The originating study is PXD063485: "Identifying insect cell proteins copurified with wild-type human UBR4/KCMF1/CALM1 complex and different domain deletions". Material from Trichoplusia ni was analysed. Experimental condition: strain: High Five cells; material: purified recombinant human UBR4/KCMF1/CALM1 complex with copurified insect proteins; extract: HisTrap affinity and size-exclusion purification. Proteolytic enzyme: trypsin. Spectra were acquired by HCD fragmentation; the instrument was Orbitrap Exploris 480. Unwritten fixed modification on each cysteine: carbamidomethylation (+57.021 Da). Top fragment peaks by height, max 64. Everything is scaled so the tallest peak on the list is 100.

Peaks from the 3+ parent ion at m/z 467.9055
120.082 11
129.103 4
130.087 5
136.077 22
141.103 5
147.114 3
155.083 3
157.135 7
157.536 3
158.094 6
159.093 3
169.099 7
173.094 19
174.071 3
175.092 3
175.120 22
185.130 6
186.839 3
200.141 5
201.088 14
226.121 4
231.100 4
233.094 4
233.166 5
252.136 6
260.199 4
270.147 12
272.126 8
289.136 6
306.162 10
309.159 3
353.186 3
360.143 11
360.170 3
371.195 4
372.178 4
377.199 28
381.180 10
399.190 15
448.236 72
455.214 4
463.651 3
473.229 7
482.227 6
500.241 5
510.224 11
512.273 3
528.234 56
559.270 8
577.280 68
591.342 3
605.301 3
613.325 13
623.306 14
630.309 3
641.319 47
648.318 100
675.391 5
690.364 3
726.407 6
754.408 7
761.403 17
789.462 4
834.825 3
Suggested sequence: PATEELLAEAAMR
Probability: 99%
Modifications: none | Formula: C59H100N16O21S | Theoretical neutral mass: 1400.6970 Da | Mass error: -1.6 ppm | Share of listed intensity explained: 84% | Protein's organism: Trichoplusia ni | Precursor neutral mass: 1400.695 Da | Order not fixed by the main ion series: P1-A2
Peak assignments: a2 at 141.10 | int(AT-H2O) at 155.08 | int(LA-CO) at 157.14 | y1-NH3 at 158.09 | b2 at 169.10 | int(AT) at 173.09 | y1 at 175.12 | int(LA) at 185.13 | int(AE) at 201.09 | int(TE) at 231.10 | b3-H2O at 252.14 | b3 at 270.15 | int(AEA) at 272.13 | y2-NH3 at 289.14 | y2 at 306.16 | int(TEE) at 360.14 | y3-NH3 at 360.17 | a4 at 371.20 | int(EEL) at 372.18 | y3 at 377.20 | b4-H2O at 381.18 | b4 at 399.19 | y4 at 448.24 | int(TEEL) at 473.23 | a5 at 500.24 | b5-H2O at 510.22 | b5 at 528.23 | y5-H2O at 559.27 | y5 at 577.28 | a6 at 613.33 | b6-H2O at 623.31 | y6-H2O at 630.31 | b6 at 641.32 | y6 at 648.32 | a7 at 726.41 | b7 at 754.41 | y7 at 761.40